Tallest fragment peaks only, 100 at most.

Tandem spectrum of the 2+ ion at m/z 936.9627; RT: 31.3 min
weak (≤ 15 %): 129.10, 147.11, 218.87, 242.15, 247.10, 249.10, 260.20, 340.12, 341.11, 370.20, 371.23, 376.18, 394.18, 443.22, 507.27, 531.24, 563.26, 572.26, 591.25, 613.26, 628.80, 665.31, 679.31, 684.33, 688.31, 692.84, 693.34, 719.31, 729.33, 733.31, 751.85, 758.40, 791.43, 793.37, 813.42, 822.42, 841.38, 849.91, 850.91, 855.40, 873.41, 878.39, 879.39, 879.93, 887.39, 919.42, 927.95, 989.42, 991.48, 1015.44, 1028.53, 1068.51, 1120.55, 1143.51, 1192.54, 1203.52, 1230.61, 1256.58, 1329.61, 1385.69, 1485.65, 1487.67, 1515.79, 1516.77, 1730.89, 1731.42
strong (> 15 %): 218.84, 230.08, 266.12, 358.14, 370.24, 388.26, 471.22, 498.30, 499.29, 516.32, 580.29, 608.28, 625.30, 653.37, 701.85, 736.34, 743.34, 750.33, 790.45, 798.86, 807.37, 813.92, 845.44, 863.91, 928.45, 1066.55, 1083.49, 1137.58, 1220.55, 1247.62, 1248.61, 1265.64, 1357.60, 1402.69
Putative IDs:
  NDQIHQAEFHHQQIK (prob. 0.99)
Modifications: none | Molecular formula: C81H121N27O25 | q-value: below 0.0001
Ion assignments:
129.10	y1-H2O
147.11	y1
230.08	b2
242.15	internal QI
260.20	y2
266.12	internal HQ
340.12	b3-H2O
341.11	b3-NH3
358.14	b3
370.24	y3-H2O
371.23	y3-NH3
388.26	y3
394.18	internal HQQ
443.22	a4
471.22	b4
498.30	y4-H2O
499.29	y4-NH3
507.27	internal QIHQ
516.32	y4
531.24	internal HHQQ
580.29	a5
591.25	b5-NH3
608.28	b5
653.37	y5
679.31	b11^2+
692.84	y11-H2O^2+
693.34	y11-NH3^2+
701.85	y11^2+
719.31	b6-NH3
736.34	b6
743.34	b12^2+
758.40	y12^2+
798.86	b13-NH3^2+
807.37	b7
813.42	y13-H2O^2+
813.92	y13-NH3^2+
822.42	y13^2+
855.40	b14-NH3^2+
863.91	b14^2+
879.93	y14^2+
927.95	precursor-H2O^2+
928.45	precursor-NH3^2+
1066.55	y8
1083.49	b9
1120.55	y9-NH3
1137.58	y9
1192.54	a10
1203.52	b10-NH3
1220.55	b10
1247.62	y10-H2O
1248.61	y10-NH3
1265.64	y10
1329.61	a11
1357.60	b11
1385.69	y11-NH3
1402.69	y11
1485.65	b12
1515.79	y12

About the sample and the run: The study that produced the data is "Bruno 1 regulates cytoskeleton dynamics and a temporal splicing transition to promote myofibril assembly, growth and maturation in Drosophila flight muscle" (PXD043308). The sample material stems from Drosophila melanogaster. The sample: material: flight muscle. Proteolytic enzyme: trypsin. MS2 spectra: HCD, acquired on Q Exactive HF.